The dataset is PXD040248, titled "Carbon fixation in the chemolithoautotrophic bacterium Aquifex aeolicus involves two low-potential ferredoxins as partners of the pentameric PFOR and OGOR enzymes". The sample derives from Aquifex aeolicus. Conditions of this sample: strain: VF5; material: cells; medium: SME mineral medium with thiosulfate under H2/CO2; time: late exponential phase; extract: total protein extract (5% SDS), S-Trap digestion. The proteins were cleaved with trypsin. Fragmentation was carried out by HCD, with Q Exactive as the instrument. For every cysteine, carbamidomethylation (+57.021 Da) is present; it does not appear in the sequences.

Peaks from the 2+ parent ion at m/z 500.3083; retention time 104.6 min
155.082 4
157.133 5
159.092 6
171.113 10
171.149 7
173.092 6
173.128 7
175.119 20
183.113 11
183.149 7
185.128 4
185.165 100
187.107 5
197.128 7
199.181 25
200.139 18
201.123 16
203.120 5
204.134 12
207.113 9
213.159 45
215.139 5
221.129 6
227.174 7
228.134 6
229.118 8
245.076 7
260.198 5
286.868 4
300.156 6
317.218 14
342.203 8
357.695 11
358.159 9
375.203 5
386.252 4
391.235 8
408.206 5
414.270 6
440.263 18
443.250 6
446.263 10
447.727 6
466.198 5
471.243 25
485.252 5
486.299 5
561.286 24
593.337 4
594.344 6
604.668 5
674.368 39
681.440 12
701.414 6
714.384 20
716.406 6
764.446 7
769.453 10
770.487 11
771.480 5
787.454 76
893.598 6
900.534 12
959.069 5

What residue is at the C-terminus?
Lysine [K].

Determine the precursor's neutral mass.
998.602 Da [(m/z − 1.00728) × 2].

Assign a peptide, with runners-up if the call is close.
VIIIDEIGK - confident, 99%

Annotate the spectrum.
171.113 (int(IG)); 185.165 (a2); 187.107 (y2-NH3); 199.181 (int(II-CO)); 201.123 (int(ID-CO)); 204.134 (y2); 213.159 (b2); 227.174 (int(II)); 229.118 (int(ID)); 245.076 (int(DE)); 300.156 (int(EIG)); 317.218 (y3); 342.203 (int(IID)); 358.159 (int(IDE)); 446.263 (y4); 471.243 (int(IIDE)); 561.286 (y5); 674.368 (y6); 769.453 (y7-H2O); 787.454 (y7); 900.534 (y8)

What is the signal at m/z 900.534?
The peak at m/z 900.534 belongs to y8, i.e. the last 8 residues (IIIDEIGK), charge 1+.